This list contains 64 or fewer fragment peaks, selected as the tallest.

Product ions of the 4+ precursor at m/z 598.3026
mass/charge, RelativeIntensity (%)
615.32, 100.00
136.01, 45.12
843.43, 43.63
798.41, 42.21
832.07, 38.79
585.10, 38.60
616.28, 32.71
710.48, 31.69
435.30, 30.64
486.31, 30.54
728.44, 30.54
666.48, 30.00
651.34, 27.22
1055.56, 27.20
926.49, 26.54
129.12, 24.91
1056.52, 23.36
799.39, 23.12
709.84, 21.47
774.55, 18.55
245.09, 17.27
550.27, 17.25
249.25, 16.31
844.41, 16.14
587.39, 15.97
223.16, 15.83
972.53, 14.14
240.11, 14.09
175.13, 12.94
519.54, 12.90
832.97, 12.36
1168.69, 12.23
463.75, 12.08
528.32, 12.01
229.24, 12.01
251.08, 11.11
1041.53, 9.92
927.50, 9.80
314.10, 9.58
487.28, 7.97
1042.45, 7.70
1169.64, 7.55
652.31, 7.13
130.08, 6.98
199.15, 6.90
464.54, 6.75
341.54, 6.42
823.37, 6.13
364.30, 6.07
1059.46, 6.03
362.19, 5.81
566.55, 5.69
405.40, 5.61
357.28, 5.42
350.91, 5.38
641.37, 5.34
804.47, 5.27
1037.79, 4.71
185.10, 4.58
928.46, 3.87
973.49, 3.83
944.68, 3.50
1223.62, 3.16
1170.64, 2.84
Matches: {"SRLEELDESYIEKFTDFLR": "99%"}
Chemical formula: C107H164N26O36
Theoretical neutral mass: 2389.1802 Da
Precursor mass error: +0.5 ppm
Explained intensity: 70%
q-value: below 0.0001
Organism: Homo sapiens
Order taken from the database: S1-L3, F17-L18
Ions assigned: 136.01 imm Y | 175.13 y1 | 357.28 b3 | 435.30 y3 | 463.75 y7(2+) | 486.31 b4 | 487.28 b4 13C | 528.32 y8(2+) | 550.27 y4 | 585.10 y9(2+) | 615.32 b5 | 616.28 b5 13C | 651.34 y5 | 652.31 y5 13C | 666.48 y10(2+) | 709.84 y11(2+) | 728.44 b6 | 774.55 y12(2+) | 798.41 y6 | 799.39 y6 13C | 832.07 y13(2+) | 843.43 b7 | 844.41 b7 13C | 926.49 y7 | 927.50 y7 13C | 972.53 b8 | 973.49 b8 13C | 1041.53 b9-H2O | 1055.56 y8 | 1059.46 b9 | 1168.69 y9 | 1169.64 y9 13C

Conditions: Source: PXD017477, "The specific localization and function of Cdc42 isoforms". The specimen is from Homo sapiens. Digestion enzyme: trypsin. These are HCD spectra acquired on Orbitrap Fusion. Fragment masses are of low resolution, good to about 0.5 m/z.